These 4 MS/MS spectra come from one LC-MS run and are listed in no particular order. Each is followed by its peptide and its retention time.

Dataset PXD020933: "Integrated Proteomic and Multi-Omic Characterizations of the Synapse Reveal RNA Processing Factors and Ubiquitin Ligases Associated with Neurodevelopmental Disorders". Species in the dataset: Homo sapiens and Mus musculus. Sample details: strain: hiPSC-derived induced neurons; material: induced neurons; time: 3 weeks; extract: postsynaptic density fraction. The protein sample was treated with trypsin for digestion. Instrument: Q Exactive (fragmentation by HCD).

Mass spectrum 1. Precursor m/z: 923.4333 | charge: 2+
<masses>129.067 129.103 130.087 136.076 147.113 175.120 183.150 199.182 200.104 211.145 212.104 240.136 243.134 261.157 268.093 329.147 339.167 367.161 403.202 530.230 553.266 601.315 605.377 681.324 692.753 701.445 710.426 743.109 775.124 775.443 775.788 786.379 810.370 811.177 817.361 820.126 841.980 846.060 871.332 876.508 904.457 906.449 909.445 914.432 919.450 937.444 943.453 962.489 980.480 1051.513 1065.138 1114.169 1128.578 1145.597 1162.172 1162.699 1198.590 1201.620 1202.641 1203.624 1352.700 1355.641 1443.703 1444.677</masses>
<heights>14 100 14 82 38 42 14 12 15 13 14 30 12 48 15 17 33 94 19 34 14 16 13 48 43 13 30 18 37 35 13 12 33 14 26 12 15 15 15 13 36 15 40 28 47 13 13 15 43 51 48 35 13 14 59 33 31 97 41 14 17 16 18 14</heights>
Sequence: [Gln->pyro-Glu]-QKYGGMFAAVEGAYENK
Probability: 99%
Peaks accounted for: y1 +K at 147.113, y2 +N at 261.157, y4 +YE at 553.266, y6 +GA at 681.324, y7 +E at 810.370, y8 +V at 909.445, y9 +A at 980.480, y10 +A at 1051.513, y11 +F at 1198.590, b2 +[Gln->pyro-Glu]-QK at 240.136, b3 +Y at 403.202, b9 at 937.444, y1-H2O at 129.103, y1-NH3 at 130.087, parent-H2O 2+ at 914.432, immonium Y at 136.076
tR = 70.4 min

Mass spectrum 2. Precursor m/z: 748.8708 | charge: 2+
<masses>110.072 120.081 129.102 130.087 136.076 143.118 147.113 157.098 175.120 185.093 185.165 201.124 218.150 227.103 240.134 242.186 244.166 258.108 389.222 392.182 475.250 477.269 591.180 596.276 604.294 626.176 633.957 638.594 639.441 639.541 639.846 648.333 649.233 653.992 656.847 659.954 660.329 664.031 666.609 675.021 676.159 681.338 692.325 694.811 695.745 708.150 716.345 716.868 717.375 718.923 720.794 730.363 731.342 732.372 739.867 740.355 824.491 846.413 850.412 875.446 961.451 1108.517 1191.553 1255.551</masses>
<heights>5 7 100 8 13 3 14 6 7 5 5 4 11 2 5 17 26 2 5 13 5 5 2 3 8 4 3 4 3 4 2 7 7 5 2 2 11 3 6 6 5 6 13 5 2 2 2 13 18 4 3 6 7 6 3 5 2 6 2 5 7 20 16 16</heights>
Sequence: IKM[Oxidation]FDELEQEAK
Probability: 99%
Peaks accounted for: y1 +K at 147.113, y2 +A at 218.150, y4 +QE at 475.250, y5 +E at 604.294, y6 +L at 717.375, y7 +E at 846.413, y8 +D at 961.451, y9 +F at 1108.517, y10 +M[Oxidation] at 1255.551, y11 2+ +K at 692.325, b2 +IK at 242.186, b3 +M[Oxidation] at 389.222, y1-H2O at 129.102, y1-NH3 at 130.087, y2-NH3 at 201.124, y10-CH4SO at 1191.553, y11-CH4SO 2+ at 660.329, parent-CH4SO 2+ at 716.868, parent-H2O 2+ at 739.867, parent-NH3 2+ at 740.355, immonium F at 120.081
tR = 38.4 min

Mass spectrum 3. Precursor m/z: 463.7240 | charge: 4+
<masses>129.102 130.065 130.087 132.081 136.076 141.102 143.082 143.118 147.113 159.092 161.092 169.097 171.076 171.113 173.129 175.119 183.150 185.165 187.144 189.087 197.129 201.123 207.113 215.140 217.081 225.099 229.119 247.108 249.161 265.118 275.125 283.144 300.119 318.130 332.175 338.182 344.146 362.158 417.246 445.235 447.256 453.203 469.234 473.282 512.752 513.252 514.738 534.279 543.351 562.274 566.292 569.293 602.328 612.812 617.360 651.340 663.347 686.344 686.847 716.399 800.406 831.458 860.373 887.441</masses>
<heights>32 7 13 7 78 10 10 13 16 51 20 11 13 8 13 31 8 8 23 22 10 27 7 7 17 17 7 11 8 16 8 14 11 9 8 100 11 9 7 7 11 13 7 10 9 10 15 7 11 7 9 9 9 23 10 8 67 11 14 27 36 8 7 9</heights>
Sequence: TSEYFSLSHHPLDYR
Probability: 99%
Peaks accounted for: y1 +R at 175.119, y2 +Y at 338.182, y3 +D at 453.203, y4 +L at 566.292, y5 +P at 663.347, y5 2+ at 332.175, y6 +H at 800.406, y7 2+ +H at 469.234, y8 2+ +S at 512.752, y9 2+ +L at 569.293, y10 2+ +S at 612.812, y11 2+ +F at 686.344, b2 +TS at 189.087, b3 +E at 318.130, b2-H2O at 171.076, b3-H2O at 300.119, a2 at 161.092, internal SL-CO at 173.129, internal SL at 201.123, internal SE at 217.081, internal SH at 225.099, internal LD at 229.119, internal HH at 275.125, internal SHH-H2O at 344.146, internal SHH at 362.158, immonium Y at 136.076, y8 2+ iso1 at 513.252, y11 2+ iso1 at 686.847
tR = 46.3 min

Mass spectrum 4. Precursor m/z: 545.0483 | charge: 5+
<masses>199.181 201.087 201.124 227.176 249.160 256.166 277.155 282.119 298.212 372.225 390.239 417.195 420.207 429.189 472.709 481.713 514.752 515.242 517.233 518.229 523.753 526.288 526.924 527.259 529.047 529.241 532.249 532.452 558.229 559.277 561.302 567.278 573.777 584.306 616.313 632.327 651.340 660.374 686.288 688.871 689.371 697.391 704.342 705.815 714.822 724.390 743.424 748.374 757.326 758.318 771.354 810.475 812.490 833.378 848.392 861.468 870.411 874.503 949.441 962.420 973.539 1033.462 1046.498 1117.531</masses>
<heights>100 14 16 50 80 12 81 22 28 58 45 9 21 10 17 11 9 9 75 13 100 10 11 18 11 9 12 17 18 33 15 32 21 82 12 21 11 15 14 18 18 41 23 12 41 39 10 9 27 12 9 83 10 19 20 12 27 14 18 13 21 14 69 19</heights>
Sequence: SGHFEQAIKEGEDM[Oxidation]IAEEHFGSEK
Probability: 99%
Peaks accounted for: y4 at 420.207, y5 +F at 567.278, y6 +H at 704.342, y7 +E at 833.378, y7 2+ at 417.195, y8 +E at 962.420, y8 2+ at 481.713, y9 +A at 1033.462, y9 2+ at 517.233, y10 2+ +I at 573.777, b3 +SGH at 282.119, b4 +F at 429.189, b5 +E at 558.229, b6 +Q at 686.288, b7 +A at 757.326, b8 +I at 870.411, b13 2+ at 714.822, y8-H2O 2+ at 472.709, b13-H2O 2+ at 705.815, parent-CH4SO 5+ at 532.249, parent-CH4SO 5+ iso1 at 532.452
tR = 55.3 min